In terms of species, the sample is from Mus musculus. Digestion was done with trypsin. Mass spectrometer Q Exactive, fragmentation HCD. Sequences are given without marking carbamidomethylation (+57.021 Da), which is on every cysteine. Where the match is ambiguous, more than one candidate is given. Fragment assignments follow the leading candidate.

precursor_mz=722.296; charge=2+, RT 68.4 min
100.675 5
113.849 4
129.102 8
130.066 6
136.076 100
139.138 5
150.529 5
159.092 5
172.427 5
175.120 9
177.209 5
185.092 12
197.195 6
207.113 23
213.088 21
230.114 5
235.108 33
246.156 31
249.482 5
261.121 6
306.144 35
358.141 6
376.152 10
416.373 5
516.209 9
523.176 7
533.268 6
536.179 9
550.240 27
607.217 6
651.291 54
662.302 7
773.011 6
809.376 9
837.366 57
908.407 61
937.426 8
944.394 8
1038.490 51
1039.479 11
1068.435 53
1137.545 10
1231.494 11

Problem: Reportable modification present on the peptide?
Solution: The answer is no.

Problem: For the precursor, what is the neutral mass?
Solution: 1442.577 Da, found by subtracting 1.00728 from the m/z and multiplying the difference by 2.

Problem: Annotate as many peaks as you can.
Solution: y1+ 175.120 | y5+ 550.240 | y6+ 651.291 | y7+ 837.366 | y8+ 908.407 | y9+ 1068.435 | y10+ 1231.494 | b2+ 213.088 | b3+ 376.152 | b4+ 536.179 | b5+ 607.217 | b3-H2O+ 358.141 | a2+ 185.092 | int(PY) 261.121 | imm Y 136.076 | imm W 159.092

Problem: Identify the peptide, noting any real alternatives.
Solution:
* DPYCAWTGSACR (confidence 99%)

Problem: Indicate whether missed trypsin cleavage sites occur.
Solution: There are none.

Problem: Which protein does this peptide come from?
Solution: Semaphorin-4B (Sema4b, Q62179), residues 527 to 538.